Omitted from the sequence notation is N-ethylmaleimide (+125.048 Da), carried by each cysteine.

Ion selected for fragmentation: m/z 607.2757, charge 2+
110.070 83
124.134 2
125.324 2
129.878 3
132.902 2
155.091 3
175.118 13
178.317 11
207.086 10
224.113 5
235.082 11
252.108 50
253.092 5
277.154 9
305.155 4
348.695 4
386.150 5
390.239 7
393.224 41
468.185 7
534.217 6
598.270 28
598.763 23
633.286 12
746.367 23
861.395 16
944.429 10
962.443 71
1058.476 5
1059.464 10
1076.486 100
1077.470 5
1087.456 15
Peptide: HNTDLVMCR (99%)
Modifications: only the fixed ones; Elemental formula: C49H80N16O16S2; Mass error: -0.9 ppm; Matched intensity: 79%; Bonds covered: 7 of 8; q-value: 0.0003; Protein: BY PROTMAP: gi|472583619|gb|EMS21252.1| pre-mRNA-splicing factor ini1 [Rhodosporidium toruloides NP11] gi|647396979|emb|CDR39746.1| RHTO0S04e08570g1_1 [Rhodosporidium toruloides] (FGENESH: predicted gene_1.344, A0A0K3C6J3); Protein's organism: Rhodotorula toruloides; Residues whose order the peaks leave open: M7-C8
Fragment assignments:
y1+	175.118
y3+	534.217
y4+	633.286
y5+	746.367
y6+	861.395
y7+	962.443
y8+	1076.486
b2+	252.108
b4+	468.185
y2-NH3+	386.150
y7-H2O+	944.429
y8-H2O+	1058.476
y8-NH3+	1059.464
b2-NH3+	235.082
a2+	224.113
parent-H2O++	598.270
parent-NH3++	598.763
immonium H	110.070

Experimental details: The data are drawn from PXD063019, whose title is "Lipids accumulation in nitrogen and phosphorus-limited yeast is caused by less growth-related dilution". Organisms in this study: Yarrowia lipolytica and Rhodotorula toruloides. Experimental condition: strain: IFO0880; material: cells; method: label-free data-dependent acquisition, Orbitrap Fusion Lumos. Peptides were generated by digestion with trypsin. Fragmentation was done with HCD.